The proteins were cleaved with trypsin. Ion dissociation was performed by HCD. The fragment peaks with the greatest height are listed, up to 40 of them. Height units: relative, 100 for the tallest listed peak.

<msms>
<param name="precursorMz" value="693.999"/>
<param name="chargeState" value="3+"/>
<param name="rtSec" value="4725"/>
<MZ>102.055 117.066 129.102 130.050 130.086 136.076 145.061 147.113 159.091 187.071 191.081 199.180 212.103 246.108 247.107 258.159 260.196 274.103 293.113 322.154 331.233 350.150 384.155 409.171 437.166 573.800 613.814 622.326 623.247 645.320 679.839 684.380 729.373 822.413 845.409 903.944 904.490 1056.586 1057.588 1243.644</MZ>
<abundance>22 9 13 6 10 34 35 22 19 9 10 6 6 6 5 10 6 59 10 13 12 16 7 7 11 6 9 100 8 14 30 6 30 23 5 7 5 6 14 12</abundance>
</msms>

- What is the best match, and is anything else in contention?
  SGEYWVDPNQGC(cam)KLDAIK (99%)

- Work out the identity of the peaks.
  102.055: E immonium; 117.066: a2; 129.102: y1-H2O; 130.086: y1-NH3; 136.076: Y immonium; 145.061: b2; 147.113: y1; 159.091: W immonium; 187.071: GE internal; 212.103: PN internal; 246.108: a3; 260.196: y2; 274.103: b3; 293.113: EY internal; 322.154: YW-CO internal; 331.233: y3; 350.150: YW internal; 409.171: a4; 437.166: b4; 573.800: y10²⁺; 613.814: y11-NH3²⁺; 622.326: y11²⁺; 623.247: b5; 679.839: y12²⁺; 729.373: y13²⁺; 822.413: y14²⁺; 903.944: y15²⁺; 904.490: y8; 1243.644: y11